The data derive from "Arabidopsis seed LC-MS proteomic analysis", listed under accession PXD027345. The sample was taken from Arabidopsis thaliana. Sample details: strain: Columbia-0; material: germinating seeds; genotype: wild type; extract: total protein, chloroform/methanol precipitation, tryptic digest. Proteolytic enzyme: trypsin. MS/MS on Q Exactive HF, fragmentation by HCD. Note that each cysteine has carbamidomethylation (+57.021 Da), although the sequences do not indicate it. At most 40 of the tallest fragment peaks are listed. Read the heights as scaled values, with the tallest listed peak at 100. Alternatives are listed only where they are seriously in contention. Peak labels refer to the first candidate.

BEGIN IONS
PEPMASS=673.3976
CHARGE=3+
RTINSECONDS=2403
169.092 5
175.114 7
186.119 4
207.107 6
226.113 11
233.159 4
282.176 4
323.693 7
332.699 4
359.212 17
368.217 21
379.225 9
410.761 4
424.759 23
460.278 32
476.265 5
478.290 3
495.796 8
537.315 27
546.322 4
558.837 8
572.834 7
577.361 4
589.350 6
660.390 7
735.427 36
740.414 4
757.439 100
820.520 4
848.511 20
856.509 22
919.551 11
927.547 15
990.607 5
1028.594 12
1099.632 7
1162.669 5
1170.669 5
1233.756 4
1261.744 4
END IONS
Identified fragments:
mz,ion
476.265,y4
589.350,y5
660.390,y6
757.439,y7
379.225,y7^2+
856.509,y8
927.547,y9
1028.594,y10
1099.632,y11
1170.669,y12
478.290,b4
577.361,b5
332.699,b6^2+
735.427,b7
368.217,b7^2+
848.511,b8
424.759,b8^2+
919.551,b9
460.278,b9^2+
495.796,b10^2+
546.322,b11^2+
1162.669,b12
1261.744,b13
740.414,y7-17
323.693,b6-18^2+
359.212,b7-18^2+
537.315,b11-18^2+
572.834,b12-18^2+
820.520,a8
Assignment: RHAIVSAIAATAVPALVMAR
Match confidence: confident, 99%
Mods: none | Elemental formula: C89H156N28O23S | Calculated monoisotopic mass: 2017.1619 Da | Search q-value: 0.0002 | Neutral mass: 2017.171 Da | Residues whose order the peaks leave open: R1-I4, V17-R20